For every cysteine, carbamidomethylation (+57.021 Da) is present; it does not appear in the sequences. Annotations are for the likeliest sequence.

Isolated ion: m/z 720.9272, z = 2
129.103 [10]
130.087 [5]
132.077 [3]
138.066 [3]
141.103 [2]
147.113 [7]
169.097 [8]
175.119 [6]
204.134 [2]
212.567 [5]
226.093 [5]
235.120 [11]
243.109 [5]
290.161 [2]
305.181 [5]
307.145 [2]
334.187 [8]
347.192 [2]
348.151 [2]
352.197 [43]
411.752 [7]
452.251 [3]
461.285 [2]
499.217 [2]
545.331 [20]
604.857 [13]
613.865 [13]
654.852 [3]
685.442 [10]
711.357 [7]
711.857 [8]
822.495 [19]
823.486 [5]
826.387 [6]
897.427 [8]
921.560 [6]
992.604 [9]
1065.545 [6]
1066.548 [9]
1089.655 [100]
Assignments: y1+ +R = 175.119, y7+ = 685.442, y8+ +H = 822.495, y8++ = 411.752, y9+ +V = 921.560, y9++ = 461.285, y10+ +A = 992.604, y11+ +P = 1089.655, y11++ = 545.331, y12++ +H = 613.865, b3+ +TLH = 352.197, b3-H2O+ = 334.187, int. PA-CO = 141.103, int. PA = 169.097, int. HP = 235.120
Match: TLHPAVHGGLLAVR (almost certain)
Mods: none | Chemical formula: C65H109N21O16 | Calculated monoisotopic mass: 1439.8361 Da | Precursor mass error: +2.6 ppm

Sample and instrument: Sample from Brucella abortus. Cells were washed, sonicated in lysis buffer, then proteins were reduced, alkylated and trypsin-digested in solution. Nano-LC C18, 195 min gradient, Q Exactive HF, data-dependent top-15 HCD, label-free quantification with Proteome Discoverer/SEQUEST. Experimental condition: strain: 104-M; material: cells. Digest: trypsin.